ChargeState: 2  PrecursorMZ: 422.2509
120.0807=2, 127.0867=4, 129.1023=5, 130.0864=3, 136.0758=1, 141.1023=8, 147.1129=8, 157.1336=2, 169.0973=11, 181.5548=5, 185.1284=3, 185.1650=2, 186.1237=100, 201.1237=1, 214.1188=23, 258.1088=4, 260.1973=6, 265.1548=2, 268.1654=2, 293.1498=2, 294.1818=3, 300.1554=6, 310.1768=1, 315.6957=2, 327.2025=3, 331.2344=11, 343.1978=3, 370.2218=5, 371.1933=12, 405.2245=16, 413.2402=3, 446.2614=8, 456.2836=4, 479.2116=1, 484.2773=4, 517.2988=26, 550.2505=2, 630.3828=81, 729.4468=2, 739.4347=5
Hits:
1. NVLADALK: almost certain
Modified residues: none; Monoisotopic mass: 842.4862 Da; Explained intensity: 78%; Backbone bonds with an ion: 7 of 7; From protein: Small ribosomal subunit protein uS8 (Rps15a, P62245); Observed mass: 842.487 Da; Stretches of unproven order: none
Peak annotations:
- 129.1023: y_1-H2O
- 130.0864: y_1-NH3
- 147.1129: y_1
- 157.1336: int LA-CO
- 185.1284: int LA
- 186.1237: a_2
- 214.1188: b_2
- 258.1088: int ADA
- 260.1973: y_2
- 300.1554: int LAD
- 310.1768: b_3-NH3
- 315.6957: y_6^2
- 327.2025: b_3
- 331.2344: y_3
- 371.1933: int LADA
- 446.2614: y_4
- 517.2988: y_5
- 630.3828: y_6
- 729.4468: y_7

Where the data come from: The sample was taken from Mus musculus. Sample conditions: strain: immortalized bone-marrow-derived macrophages (iBMDM); material: cells; genotype: wild type; treatment: Pam3CSK4 priming then transfected Kdo2-lipid A (double stimulation); time: 6 h priming then 24 h transfection. Digestion: trypsin. Measured on LTQ Orbitrap Elite (HCD).